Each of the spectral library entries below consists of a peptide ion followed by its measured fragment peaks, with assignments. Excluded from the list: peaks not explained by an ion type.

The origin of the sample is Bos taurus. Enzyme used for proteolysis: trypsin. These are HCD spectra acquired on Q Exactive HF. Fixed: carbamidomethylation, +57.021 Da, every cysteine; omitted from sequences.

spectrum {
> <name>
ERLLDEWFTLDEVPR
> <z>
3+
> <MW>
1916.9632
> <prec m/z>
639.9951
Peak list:
159.092;100 <imm. W>
272.173;20 <y2>
371.239;14 <y3>
500.284;20 <y4>
615.310;53 <y5>
627.344;12 <b5>
728.397;26 <y6>
756.390;29 <b6>
829.442;35 <y7>
942.471;26 <b7>
1089.529;13 <b8>
}
Est. probability: 99%

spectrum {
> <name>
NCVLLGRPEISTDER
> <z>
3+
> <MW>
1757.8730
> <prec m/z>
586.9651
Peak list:
158.092;6 <y1-NH3>
175.119;33 <y1>
185.165;21 <internal-VL-CO>
213.160;15 <internal-VL>
247.085;7 <a2>
258.055;8 <b2-NH3>
275.080;48 <b2>
304.162;100 <y2>
357.122;6 <b3-NH3>
374.149;31 <b3>
580.289;20 <y10++>
636.832;23 <y11++>
693.371;46 <y12++>
742.909;34 <y13++>
946.444;14 <y8>
}
Est. probability: 99%

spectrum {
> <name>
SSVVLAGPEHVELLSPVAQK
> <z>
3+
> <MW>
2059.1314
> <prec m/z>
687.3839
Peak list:
147.113;42 <y1>
175.072;18 <b2>
256.129;100 <b3-H2O>
274.140;54 <b3>
346.209;18 <y3>
373.209;32 <b4>
542.330;38 <y5>
629.360;33 <y6>
742.445;16 <y7>
752.414;22 <y14++>
787.929;35 <y15++>
844.469;27 <y16++>
984.562;25 <y9>
}
Est. probability: 99%

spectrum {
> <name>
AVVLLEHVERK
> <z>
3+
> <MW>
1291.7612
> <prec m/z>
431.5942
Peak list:
143.118;100 <a2>
147.113;19 <y1>
171.112;39 <b2>
303.213;10 <y2>
455.757;16 <y7++>
512.301;10 <y8++>
531.326;15 <y4>
561.833;15 <y9++>
668.386;24 <y5>
797.419;17 <y6>
910.505;15 <y7>
}
Est. probability: 99%

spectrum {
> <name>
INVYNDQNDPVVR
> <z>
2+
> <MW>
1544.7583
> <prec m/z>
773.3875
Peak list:
158.092;7 <y1-NH3>
175.119;40 <y1>
211.107;10 <b2-NH3>
228.134;100 <b2>
244.093;13 <internal-DQ>
274.187;8 <y2>
327.204;30 <b3>
377.183;9 <internal-NVY>
470.308;54 <y4>
585.338;7 <y5>
827.428;8 <y7>
942.457;12 <y8>
1056.505;31 <y9>
1219.576;24 <y10>
}
Est. probability: 99%